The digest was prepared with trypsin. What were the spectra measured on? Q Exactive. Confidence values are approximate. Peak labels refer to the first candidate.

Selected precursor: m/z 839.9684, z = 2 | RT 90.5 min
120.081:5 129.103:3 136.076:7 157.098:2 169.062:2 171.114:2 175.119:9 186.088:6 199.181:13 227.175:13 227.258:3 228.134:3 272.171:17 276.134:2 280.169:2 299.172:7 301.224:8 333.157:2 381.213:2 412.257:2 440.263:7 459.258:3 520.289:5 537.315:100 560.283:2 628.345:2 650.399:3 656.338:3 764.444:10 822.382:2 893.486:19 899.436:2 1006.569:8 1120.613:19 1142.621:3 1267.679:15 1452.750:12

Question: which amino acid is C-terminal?
Arginine (R).

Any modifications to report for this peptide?
No.

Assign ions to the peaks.
120.081 (F immonium), 171.114 (int(LG)), 175.119 (y_1), 186.088 (int(GQ)), 199.181 (a_2), 227.175 (b_2), 228.134 (int(NL)), 272.171 (y_2), 276.134 (int(QF)), 299.172 (int(LGQ)), 333.157 (int(GQF)), 412.257 (b_4), 440.263 (y_4), 520.289 (y_5-NH3), 537.315 (y_5), 650.399 (y_6), 656.338 (b_6-NH3), 764.444 (y_7), 893.486 (y_8), 1006.569 (y_9), 1120.613 (y_10), 1142.621 (b_10), 1267.679 (y_11), 1452.750 (y_13)

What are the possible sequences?
LLGQFNLENIPPAPR (confidence 0.99)

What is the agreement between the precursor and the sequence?
m/z calculated: 839.9674. Resulting error: +1.2 ppm.